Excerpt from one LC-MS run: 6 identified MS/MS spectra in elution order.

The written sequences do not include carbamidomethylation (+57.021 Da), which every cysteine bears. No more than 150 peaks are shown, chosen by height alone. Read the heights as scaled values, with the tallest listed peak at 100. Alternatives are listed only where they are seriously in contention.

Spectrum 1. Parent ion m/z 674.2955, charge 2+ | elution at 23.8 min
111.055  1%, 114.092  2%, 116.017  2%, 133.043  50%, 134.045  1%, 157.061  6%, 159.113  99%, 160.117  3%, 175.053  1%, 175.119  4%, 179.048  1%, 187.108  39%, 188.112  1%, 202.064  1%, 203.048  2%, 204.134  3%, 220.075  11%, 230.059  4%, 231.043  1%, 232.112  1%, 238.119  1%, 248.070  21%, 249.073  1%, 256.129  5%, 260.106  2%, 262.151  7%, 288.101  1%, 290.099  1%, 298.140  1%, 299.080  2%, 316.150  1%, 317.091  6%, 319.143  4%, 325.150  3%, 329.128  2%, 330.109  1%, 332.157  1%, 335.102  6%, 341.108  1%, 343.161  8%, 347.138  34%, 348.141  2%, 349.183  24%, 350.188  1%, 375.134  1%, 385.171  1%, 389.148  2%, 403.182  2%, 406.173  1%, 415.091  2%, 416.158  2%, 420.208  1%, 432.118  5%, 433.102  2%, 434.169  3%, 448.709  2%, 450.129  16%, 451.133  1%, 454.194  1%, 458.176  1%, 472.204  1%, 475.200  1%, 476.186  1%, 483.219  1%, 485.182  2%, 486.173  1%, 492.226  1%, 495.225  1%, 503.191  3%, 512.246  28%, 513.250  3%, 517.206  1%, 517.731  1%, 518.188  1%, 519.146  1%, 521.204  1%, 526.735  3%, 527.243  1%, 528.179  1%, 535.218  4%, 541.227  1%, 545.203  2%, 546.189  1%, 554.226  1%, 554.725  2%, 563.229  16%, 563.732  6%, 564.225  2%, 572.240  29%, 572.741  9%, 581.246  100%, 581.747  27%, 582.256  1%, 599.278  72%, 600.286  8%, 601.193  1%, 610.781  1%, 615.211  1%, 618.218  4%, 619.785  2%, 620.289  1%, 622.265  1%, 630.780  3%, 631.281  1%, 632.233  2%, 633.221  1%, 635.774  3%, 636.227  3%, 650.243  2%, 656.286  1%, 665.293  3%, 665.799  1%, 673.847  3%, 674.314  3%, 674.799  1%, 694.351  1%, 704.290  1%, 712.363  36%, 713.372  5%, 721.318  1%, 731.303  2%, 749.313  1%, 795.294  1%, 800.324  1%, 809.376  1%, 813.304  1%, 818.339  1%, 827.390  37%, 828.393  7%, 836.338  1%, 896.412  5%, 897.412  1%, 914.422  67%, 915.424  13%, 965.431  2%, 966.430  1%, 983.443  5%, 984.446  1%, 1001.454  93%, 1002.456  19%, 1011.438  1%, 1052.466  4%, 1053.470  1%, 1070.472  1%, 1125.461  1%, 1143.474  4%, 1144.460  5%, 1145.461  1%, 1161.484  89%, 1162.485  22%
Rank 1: SVCSSDLSYSSR, probability 0.99
Molecular formula: C53H86N16O23S | Error: -0.6 ppm
Fragment assignments: immonium C(cam) = 133.043; immonium C(cam) isotope = 134.045; a2 = 159.113; a2 isotope = 160.117; y1 = 175.119; b2 = 187.108; b2 isotope = 188.112; int. CS-CO = 220.075; int. CS-H2O = 230.059; int. VC-CO = 232.112; int. CS = 248.070; int. CS isotope = 249.073; int. VC = 260.106; y2 = 262.151; int. SSD = 290.099; int. SDL-H2O = 298.140; int. SDL = 316.150; int. CSS-H2O = 317.091; a3 = 319.143; b3-H2O = 329.128; y3-NH3 = 332.157; int. CSS = 335.102; b3 = 347.138; b3 isotope = 348.141; y3 = 349.183; y3 isotope = 350.188; int. SSDL = 403.182; a4 = 406.173; b4-H2O = 416.158; b4 = 434.169; y8-H2O^2+ = 448.709; int. CSSD = 450.129; int. CSSD isotope = 451.133; y9-H2O^2+ = 492.226; y4-NH3 = 495.225; b5-H2O = 503.191; y4 = 512.246; y4 isotope = 513.250; b5 = 521.204; y10-H2O^2+ = 572.240; y10-H2O^2+ isotope = 572.741; y10^2+ = 581.246; y10^2+ isotope = 581.747; y5-NH3 = 582.256; y5 = 599.278; y5 isotope = 600.286; b6-H2O = 618.218; y11-NH3^2+ = 622.265; y11^2+ = 630.780; y11^2+ isotope = 631.281; b6 = 636.227; p-H2O^2+ = 665.293; p-H2O^2+ isotope = 665.799; y6-H2O = 694.351; y6 = 712.363; y6 isotope = 713.372; a7 = 721.318; b7-H2O = 731.303; b7 = 749.313; y7-H2O = 809.376; b8-H2O = 818.339; y7 = 827.390; y7 isotope = 828.393; b8 = 836.338; y8-H2O = 896.412; y8-H2O isotope = 897.412; y8 = 914.422; y8 isotope = 915.424; y9-H2O = 983.443; y9-H2O isotope = 984.446; y9 = 1001.454; y9 isotope = 1002.456; y10-H2O = 1143.474; y10-NH3 = 1144.460; y10-NH3 isotope = 1145.461; y10 = 1161.484; y10 isotope = 1162.485

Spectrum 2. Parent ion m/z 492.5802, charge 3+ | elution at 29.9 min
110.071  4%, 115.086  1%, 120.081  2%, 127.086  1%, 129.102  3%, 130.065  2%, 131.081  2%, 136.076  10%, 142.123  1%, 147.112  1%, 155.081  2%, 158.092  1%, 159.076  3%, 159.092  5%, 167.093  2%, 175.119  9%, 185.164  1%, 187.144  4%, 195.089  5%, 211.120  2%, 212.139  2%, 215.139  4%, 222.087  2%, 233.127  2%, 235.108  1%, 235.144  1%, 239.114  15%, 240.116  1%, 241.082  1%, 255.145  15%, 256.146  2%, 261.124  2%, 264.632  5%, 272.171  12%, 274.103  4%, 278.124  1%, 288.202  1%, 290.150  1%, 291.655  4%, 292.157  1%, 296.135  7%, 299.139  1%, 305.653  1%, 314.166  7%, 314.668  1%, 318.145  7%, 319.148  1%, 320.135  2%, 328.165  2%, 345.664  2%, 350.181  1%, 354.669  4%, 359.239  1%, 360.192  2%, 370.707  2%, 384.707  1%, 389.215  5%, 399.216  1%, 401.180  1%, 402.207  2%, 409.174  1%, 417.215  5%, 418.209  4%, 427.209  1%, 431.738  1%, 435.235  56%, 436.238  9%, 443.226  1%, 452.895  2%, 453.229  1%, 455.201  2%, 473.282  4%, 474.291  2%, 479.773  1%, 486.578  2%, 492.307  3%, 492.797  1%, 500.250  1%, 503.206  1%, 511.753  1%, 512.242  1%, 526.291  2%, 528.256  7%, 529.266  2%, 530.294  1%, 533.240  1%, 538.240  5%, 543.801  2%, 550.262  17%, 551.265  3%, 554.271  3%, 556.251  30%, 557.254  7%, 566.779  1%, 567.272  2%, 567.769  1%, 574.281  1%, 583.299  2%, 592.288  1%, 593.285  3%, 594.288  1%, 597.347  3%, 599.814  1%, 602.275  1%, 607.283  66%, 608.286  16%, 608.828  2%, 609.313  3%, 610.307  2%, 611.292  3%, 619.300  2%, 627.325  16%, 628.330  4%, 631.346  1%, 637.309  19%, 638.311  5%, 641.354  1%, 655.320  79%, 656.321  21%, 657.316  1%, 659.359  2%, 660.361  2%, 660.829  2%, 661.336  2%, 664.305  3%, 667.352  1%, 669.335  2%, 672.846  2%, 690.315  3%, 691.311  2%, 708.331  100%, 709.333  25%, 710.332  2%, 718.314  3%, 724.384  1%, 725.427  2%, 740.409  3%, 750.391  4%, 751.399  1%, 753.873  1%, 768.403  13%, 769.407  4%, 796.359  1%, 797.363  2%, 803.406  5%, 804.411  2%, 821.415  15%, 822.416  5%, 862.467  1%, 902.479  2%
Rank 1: THGPYVITGDYPR, probability 0.99
Molecular formula: C67H98N18O20 | Error: -1.2 ppm
Fragment assignments: immonium H = 110.071; int. GP-CO = 127.086; int. TG-CO = 131.081; immonium Y = 136.076; int. GP = 155.081; y1-NH3 = 158.092; int. TG = 159.076; int. HG-CO = 167.093; y1 = 175.119; int. IT-CO = 187.144; int. HG = 195.089; a2 = 211.120; int. IT = 215.139; int. PY-CO = 233.127; b2 = 239.114; b2 isotope = 240.116; y2-NH3 = 255.145; y2-NH3 isotope = 256.146; int. PY = 261.124; y2 = 272.171; int. TGD = 274.103; b3-H2O = 278.124; b3 = 296.135; int. GPY = 318.145; int. GPY isotope = 319.148; b6^2+ = 328.165; y6-H2O^2+ = 345.664; y6^2+ = 354.669; int. PYV = 360.192; b7^2+ = 384.707; y7-H2O^2+ = 402.207; int. GPYV = 417.215; y3-NH3 = 418.209; y3 = 435.235; y3 isotope = 436.238; int. HGPY = 455.201; p-H2O^3+ = 486.578; a5 = 528.256; y4-NH3 = 533.240; b5-H2O = 538.240; y4 = 550.262; y4 isotope = 551.265; b5 = 556.251; b5 isotope = 557.254; y5 = 607.283; y5 isotope = 608.286; y11-H2O^2+ = 610.307; a6 = 627.325; a6 isotope = 628.330; int. PYVITG = 631.346; b6-H2O = 637.309; b6-H2O isotope = 638.311; b6 = 655.320; b6 isotope = 656.321; y6-H2O = 690.315; y6 = 708.331; y6 isotope = 709.333; y6 2nd isotope = 710.332; a7 = 740.409; b7-H2O = 750.391; b7-H2O isotope = 751.399; b7 = 768.403; b7 isotope = 769.407; y7-H2O = 803.406; y7-H2O isotope = 804.411; y7 = 821.415; y7 isotope = 822.416; y8-H2O = 902.479

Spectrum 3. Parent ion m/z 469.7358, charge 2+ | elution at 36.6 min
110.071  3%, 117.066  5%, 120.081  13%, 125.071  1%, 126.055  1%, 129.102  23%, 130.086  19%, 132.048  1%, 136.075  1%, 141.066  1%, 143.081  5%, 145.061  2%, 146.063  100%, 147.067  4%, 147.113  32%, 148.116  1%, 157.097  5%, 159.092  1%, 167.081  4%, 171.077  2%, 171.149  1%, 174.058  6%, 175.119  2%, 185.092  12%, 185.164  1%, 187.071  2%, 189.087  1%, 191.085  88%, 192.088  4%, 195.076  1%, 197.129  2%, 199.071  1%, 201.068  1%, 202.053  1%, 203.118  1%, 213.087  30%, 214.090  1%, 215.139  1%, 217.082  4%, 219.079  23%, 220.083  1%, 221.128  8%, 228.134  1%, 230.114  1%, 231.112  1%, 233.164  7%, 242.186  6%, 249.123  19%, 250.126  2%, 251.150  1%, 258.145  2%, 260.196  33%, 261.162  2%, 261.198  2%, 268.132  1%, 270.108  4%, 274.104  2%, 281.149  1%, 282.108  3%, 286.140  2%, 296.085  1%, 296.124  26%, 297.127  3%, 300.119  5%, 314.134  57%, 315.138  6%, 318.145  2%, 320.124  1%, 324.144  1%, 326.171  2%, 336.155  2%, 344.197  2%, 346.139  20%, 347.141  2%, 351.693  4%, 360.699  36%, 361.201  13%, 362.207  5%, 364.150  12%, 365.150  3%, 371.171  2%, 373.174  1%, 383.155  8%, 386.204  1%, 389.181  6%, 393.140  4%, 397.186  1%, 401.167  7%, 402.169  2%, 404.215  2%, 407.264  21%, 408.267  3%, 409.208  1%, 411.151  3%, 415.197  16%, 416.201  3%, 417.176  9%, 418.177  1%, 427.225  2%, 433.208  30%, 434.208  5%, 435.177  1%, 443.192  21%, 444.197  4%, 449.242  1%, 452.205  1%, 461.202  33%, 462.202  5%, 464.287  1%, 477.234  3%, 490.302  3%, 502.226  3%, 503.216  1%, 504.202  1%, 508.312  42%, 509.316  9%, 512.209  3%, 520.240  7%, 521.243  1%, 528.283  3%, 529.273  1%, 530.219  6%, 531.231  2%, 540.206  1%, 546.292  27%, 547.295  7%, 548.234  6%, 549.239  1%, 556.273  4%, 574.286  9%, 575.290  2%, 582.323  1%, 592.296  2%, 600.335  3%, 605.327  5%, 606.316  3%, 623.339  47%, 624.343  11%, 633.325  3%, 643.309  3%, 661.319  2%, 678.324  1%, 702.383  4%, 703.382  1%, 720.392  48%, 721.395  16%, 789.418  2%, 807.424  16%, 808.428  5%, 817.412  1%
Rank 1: MSPDTFLK, probability 0.99
Molecular formula: C42H67N9O13S | Error: -0.9 ppm
Fragment assignments: immonium F = 120.081; y1-H2O = 129.102; y1-NH3 = 130.086; y1 = 147.113; y1 isotope = 148.116; int. SP-CO = 157.097; int. SP-H2O = 167.081; int. SP = 185.092; int. DT-CO = 189.087; a2 = 191.085; a2 isotope = 192.088; int. DT-H2O = 199.071; b2-H2O = 201.068; int. PD = 213.087; int. PD isotope = 214.090; int. DT = 217.082; b2 = 219.079; b2 isotope = 220.083; int. TF-CO = 221.128; int. TF-H2O = 231.112; int. FL-CO = 233.164; y2-H2O = 242.186; int. TF = 249.123; int. TF isotope = 250.126; y2 = 260.196; int. FL = 261.162; y2 isotope = 261.198; int. SPD-H2O = 282.108; int. PDT-H2O = 296.124; int. PDT-H2O isotope = 297.127; int. SPD = 300.119; int. PDT = 314.134; int. PDT isotope = 315.138; int. TFL-H2O = 344.197; int. DTF-H2O = 346.139; int. DTF-H2O isotope = 347.141; y6-H2O^2+ = 351.693; y6^2+ = 360.699; y6^2+ isotope = 361.201; int. TFL = 362.207; int. DTF = 364.150; int. DTF isotope = 365.150; int. SPDT = 401.167; int. SPDT isotope = 402.169; y7^2+ = 404.215; y3 = 407.264; y3 isotope = 408.267; int. PDTF = 461.202; int. PDTF isotope = 462.202; int. DTFL = 477.234; y4-H2O = 490.302; y4 = 508.312; y4 isotope = 509.316; int. PDTFL = 574.286; int. PDTFL isotope = 575.290; y5-H2O = 605.327; y5-NH3 = 606.316; y5 = 623.339; y5 isotope = 624.343; y6-H2O = 702.383; y6-H2O isotope = 703.382; y6 = 720.392; y6 isotope = 721.395; y7-H2O = 789.418; y7 = 807.424; y7 isotope = 808.428

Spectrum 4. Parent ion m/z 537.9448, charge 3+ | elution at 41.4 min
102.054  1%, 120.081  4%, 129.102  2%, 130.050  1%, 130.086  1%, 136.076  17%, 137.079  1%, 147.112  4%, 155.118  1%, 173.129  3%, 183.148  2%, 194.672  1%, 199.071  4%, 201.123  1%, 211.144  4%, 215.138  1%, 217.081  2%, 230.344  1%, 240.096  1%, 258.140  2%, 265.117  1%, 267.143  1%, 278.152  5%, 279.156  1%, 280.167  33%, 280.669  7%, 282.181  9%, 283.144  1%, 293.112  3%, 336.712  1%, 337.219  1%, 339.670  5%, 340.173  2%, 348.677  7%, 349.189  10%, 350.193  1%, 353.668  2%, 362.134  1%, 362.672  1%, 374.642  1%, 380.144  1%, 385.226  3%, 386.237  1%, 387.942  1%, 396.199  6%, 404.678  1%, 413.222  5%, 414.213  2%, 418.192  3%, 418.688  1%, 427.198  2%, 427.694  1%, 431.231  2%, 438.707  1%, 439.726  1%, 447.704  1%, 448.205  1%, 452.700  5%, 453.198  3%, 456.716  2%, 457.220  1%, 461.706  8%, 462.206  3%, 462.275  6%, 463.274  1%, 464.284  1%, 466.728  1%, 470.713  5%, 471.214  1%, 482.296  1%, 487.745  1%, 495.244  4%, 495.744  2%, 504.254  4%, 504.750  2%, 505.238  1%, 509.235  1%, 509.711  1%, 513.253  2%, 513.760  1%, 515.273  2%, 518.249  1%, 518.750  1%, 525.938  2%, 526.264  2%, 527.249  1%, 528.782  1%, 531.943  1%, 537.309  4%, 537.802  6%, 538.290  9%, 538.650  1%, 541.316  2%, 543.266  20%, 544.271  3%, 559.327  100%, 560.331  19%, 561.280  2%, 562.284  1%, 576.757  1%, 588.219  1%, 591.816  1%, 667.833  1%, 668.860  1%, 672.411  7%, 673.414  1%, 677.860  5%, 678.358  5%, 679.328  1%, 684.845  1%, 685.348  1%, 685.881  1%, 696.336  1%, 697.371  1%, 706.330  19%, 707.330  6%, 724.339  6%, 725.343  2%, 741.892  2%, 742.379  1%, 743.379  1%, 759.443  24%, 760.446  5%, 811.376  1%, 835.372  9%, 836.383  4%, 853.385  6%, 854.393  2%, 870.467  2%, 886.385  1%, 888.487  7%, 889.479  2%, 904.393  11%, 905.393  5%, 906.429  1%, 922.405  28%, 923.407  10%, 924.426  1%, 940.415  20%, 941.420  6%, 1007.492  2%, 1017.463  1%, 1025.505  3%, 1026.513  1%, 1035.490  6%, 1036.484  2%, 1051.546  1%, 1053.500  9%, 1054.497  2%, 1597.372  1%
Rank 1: EQRFYESLPLAMK, probability 0.99
Molecular formula: C73H114N18O21S | Error: -0.1 ppm
Fragment assignments: a1 = 102.054; immonium F = 120.081; y1-H2O = 129.102; y1-NH3 = 130.086; immonium Y = 136.076; immonium Y isotope = 137.079; y1 = 147.112; int. SL-CO = 173.129; int. LP-CO = 183.148; int. ES-H2O = 199.071; int. SL = 201.123; int. LP = 211.144; int. ES = 217.081; b2-H2O = 240.096; int. YE-CO = 265.117; y2 = 278.152; y2 isotope = 279.156; y5^2+ = 280.167; y5^2+ isotope = 280.669; int. PLA = 282.181; int. YE = 293.112; y6^2+ = 336.712; y3 = 349.189; y3 isotope = 350.193; b5-H2O^2+ = 353.668; int. YES-H2O = 362.134; b5^2+ = 362.672; int. YES = 380.144; b3-H2O = 396.199; int. PLAM = 413.222; b3 = 414.213; b6-H2O^2+ = 418.192; b6-NH3^2+ = 418.688; b6^2+ = 427.198; b7-H2O^2+ = 461.706; b7-H2O^2+ isotope = 462.206; y4 = 462.275; y4 isotope = 463.274; b7^2+ = 470.713; b7^2+ isotope = 471.214; b8-H2O^2+ = 518.249; b8-H2O^2+ isotope = 518.750; b8^2+ = 527.249; p-H2O^3+ = 531.943; b4-H2O = 543.266; b4-H2O isotope = 544.271; y5 = 559.327; y5 isotope = 560.331; b4 = 561.280; b4 isotope = 562.284; b11^2+ = 667.833; y11-H2O^2+ = 668.860; y6 = 672.411; y6 isotope = 673.414; y11^2+ = 677.860; y11^2+ isotope = 678.358; b5-H2O = 706.330; b5-H2O isotope = 707.330; b5 = 724.339; b5 isotope = 725.343; y12^2+ = 741.892; y7 = 759.443; y7 isotope = 760.446; b6-H2O = 835.372; b6-H2O isotope = 836.383; b6 = 853.385; b6 isotope = 854.393; y8-H2O = 870.467; y8 = 888.487; b7-H2O = 922.405; b7-H2O isotope = 923.407; b7 = 940.415; b7 isotope = 941.420; a8 = 1025.505; a8 isotope = 1026.513; b8-H2O = 1035.490; y9 = 1051.546; b8 = 1053.500; b8 isotope = 1054.497

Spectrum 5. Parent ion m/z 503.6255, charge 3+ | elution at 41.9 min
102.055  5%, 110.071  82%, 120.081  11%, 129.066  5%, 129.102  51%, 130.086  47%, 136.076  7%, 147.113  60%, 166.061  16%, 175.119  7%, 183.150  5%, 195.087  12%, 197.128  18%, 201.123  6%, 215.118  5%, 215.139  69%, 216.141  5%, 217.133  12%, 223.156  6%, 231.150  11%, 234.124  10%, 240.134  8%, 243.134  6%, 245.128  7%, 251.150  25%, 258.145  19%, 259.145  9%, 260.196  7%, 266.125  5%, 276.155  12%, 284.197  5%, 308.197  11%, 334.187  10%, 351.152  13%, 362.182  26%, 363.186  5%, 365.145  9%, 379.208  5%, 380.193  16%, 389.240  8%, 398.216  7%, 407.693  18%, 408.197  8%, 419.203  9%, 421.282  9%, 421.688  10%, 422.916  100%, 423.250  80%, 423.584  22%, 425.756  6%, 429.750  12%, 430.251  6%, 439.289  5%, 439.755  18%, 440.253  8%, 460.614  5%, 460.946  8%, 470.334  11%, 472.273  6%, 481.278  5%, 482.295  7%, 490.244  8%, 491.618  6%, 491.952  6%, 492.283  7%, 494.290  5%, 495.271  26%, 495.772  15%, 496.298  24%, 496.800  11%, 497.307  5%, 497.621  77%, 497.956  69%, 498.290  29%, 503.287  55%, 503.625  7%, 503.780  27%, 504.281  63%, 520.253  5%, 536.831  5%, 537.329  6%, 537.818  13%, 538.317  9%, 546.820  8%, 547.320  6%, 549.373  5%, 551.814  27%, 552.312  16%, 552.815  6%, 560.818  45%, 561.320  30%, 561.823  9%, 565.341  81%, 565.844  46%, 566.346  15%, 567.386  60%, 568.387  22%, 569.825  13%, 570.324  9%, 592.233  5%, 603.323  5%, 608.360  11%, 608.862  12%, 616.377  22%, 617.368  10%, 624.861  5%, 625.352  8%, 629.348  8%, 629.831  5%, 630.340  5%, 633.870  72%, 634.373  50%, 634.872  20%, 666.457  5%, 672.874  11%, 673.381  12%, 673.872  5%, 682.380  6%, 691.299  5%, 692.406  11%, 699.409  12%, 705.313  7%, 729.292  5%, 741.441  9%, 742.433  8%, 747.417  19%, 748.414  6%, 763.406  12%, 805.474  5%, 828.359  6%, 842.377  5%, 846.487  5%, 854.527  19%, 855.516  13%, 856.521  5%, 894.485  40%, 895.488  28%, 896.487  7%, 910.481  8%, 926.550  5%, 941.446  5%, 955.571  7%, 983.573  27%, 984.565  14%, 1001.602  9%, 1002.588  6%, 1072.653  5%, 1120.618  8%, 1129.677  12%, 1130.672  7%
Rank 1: EIHGAIVRMLLEK, probability 0.99
Molecular formula: C67H117N19O18S | Error: +0.1 ppm
Fragment assignments: a1 = 102.055; immonium H = 110.071; int. GA = 129.066; y1-H2O = 129.102; y1-NH3 = 130.086; y1 = 147.113; int. HG = 195.087; a2 = 215.139; a2 isotope = 216.141; int. IH-CO = 223.156; b2 = 243.134; int. IH = 251.150; y2-H2O = 258.145; int. HGA = 266.125; y2 = 276.155; int. AIV = 284.197; b3-H2O = 362.182; b3-H2O isotope = 363.186; int. IHGA = 379.208; b3 = 380.193; y3 = 389.240; b4-H2O = 419.203; y11^3+ = 422.916; y11^3+ isotope = 423.250; y11^3+ 2nd isotope = 423.584; b8-H2O^2+ = 429.750; b8-H2O^2+ isotope = 430.251; y12^3+ = 460.614; y12^3+ isotope = 460.946; b5-H2O = 490.244; b9-H2O^2+ = 495.271; b9-H2O^2+ isotope = 495.772; p-H2O^3+ = 497.621; p-H2O^3+ isotope = 497.956; p-H2O^3+ 2nd isotope = 498.290; p^3+ = 503.625; y9^2+ = 536.831; y9^2+ isotope = 537.329; b10-H2O^2+ = 551.814; b10-H2O^2+ isotope = 552.312; b10-H2O^2+ 2nd isotope = 552.815; b10^2+ = 560.818; b10^2+ isotope = 561.320; b10^2+ 2nd isotope = 561.823; y10^2+ = 565.341; y10^2+ isotope = 565.844; y10^2+ 2nd isotope = 566.346; b6-H2O = 603.323; b11-H2O^2+ = 608.360; b11-H2O^2+ isotope = 608.862; y11-H2O^2+ = 624.861; y11-NH3^2+ = 625.352; y11^2+ = 633.870; y11^2+ isotope = 634.373; y11^2+ 2nd isotope = 634.872; b12-H2O^2+ = 672.874; b12-H2O^2+ isotope = 673.381; y9 = 1072.653; y10 = 1129.677; y10 isotope = 1130.672

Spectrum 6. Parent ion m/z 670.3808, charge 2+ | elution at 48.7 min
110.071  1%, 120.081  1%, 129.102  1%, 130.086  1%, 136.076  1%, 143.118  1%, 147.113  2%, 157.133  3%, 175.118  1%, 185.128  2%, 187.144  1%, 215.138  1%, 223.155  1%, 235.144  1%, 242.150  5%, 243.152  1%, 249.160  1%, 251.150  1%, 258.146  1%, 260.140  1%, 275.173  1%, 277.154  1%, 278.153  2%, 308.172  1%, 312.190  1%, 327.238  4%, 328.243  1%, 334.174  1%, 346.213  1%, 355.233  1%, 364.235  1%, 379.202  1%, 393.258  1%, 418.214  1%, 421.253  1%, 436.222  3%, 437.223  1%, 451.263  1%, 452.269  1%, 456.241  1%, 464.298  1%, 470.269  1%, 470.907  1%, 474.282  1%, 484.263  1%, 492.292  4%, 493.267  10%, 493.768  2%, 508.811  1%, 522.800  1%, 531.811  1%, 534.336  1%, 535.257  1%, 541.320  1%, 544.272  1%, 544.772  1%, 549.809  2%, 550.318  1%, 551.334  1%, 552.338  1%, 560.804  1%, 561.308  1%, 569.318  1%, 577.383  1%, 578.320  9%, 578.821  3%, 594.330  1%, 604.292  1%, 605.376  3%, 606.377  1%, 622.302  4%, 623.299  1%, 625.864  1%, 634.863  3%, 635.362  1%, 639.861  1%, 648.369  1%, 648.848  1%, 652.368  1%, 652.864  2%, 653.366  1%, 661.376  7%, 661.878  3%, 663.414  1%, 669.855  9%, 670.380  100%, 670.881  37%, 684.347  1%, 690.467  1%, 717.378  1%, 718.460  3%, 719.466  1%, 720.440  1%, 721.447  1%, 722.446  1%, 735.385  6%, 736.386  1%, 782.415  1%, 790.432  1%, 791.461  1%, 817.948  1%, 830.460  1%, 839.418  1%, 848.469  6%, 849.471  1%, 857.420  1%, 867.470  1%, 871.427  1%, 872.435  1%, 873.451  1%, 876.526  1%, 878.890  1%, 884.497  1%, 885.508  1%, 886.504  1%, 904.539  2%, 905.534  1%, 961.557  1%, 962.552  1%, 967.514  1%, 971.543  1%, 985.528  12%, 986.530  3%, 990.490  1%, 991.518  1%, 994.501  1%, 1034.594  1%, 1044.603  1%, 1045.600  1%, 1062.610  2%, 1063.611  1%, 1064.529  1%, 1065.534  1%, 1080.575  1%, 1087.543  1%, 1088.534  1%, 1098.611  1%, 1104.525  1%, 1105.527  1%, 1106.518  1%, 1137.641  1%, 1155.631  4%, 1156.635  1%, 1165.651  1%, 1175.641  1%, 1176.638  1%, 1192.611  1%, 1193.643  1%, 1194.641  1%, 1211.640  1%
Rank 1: ALGIHLLWGTMK, probability 0.99
Molecular formula: C63H102N16O14S | Error: -0.9 ppm
Fragment assignments: immonium H = 110.071; y1-H2O = 129.102; y1-NH3 = 130.086; y1 = 147.113; a2 = 157.133; b2 = 185.128; int. IH-CO = 223.155; b3 = 242.150; b3 isotope = 243.152; int. IH = 251.150; y2-H2O = 260.140; y2 = 278.153; int. GIH = 308.172; a4 = 327.238; a4 isotope = 328.243; b4 = 355.233; int. IHL = 364.235; y3 = 379.202; y4-H2O = 418.214; int. LGIH = 421.253; y4 = 436.222; y4 isotope = 437.223; a5 = 464.298; b5-H2O = 474.282; y8-H2O^2+ = 484.263; b5 = 492.292; y8^2+ = 493.267; y8^2+ isotope = 493.768; b10-H2O^2+ = 522.800; b10^2+ = 531.811; y9^2+ = 549.809; y10-H2O^2+ = 569.318; a6 = 577.383; y10^2+ = 578.320; y10^2+ isotope = 578.821; y5-H2O = 604.292; b6 = 605.376; b6 isotope = 606.377; y5 = 622.302; y11^2+ = 634.863; y11^2+ isotope = 635.362; p-H2O^2+ = 661.376; p-H2O^2+ isotope = 661.878; p^2+ = 670.380; p^2+ isotope = 670.881; a7 = 690.467; y6-H2O = 717.378; b7 = 718.460; b7 isotope = 719.466; y6 = 735.385; y6 isotope = 736.386; y7-H2O = 830.460; y7 = 848.469; y7 isotope = 849.471; b8 = 904.539; b9 = 961.557; b9 isotope = 962.552; y8-H2O = 967.514; y8 = 985.528; y8 isotope = 986.530; b10-H2O = 1044.603; b10-H2O isotope = 1045.600; b10 = 1062.610; b10 isotope = 1063.611; y9 = 1098.611; y10 = 1155.631; y10 isotope = 1156.635; a11 = 1165.651; b11-H2O = 1175.641; b11-H2O isotope = 1176.638; b11 = 1193.643; b11 isotope = 1194.641

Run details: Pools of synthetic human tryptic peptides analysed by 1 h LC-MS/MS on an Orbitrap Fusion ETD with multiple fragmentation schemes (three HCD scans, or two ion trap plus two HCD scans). Conditions of this sample: run type: standard. Fragmentation mode: HCD. The sample consists of synthetic peptides.